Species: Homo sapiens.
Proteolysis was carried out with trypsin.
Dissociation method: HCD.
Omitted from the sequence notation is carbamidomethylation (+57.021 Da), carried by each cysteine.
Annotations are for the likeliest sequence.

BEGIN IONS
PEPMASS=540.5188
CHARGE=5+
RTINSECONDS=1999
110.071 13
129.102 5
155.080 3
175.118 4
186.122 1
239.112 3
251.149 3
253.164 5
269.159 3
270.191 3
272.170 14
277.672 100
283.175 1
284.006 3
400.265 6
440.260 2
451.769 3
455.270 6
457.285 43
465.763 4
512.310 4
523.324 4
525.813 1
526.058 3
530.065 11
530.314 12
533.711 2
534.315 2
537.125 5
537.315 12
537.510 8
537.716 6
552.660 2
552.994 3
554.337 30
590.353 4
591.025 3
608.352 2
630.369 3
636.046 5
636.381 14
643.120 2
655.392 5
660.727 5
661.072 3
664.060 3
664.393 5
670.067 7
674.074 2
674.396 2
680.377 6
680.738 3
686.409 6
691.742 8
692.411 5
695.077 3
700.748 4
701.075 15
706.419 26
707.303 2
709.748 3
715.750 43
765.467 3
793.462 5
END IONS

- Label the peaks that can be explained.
  110.071 -> imm. H, 155.080 -> int(GP), 175.118 -> y1, 186.122 -> int(GK), 239.112 -> int(TH), 251.149 -> int(LH), 253.164 -> b2-17, 269.159 -> y5-17^2, 270.191 -> b2, 272.170 -> y2, 277.672 -> y5^2, 283.175 -> int(PGK), 400.265 -> y3, 440.260 -> y4-17, 455.270 -> b5, 457.285 -> y4, 465.763 -> b9^2, 523.324 -> b14^3, 534.315 -> b6-18, 537.315 -> y5-17, 552.660 -> y14^3, 552.994 -> y14^3 13C, 554.337 -> y5, 590.353 -> y15^3, 636.046 -> y16^3, 636.381 -> b17^3, 670.067 -> b18^3, 680.377 -> b7, 715.750 -> b19^3, 765.467 -> a8, 793.462 -> b8

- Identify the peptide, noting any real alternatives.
  IRAGGPQLHLVIRRPLETHPGKPR (99%)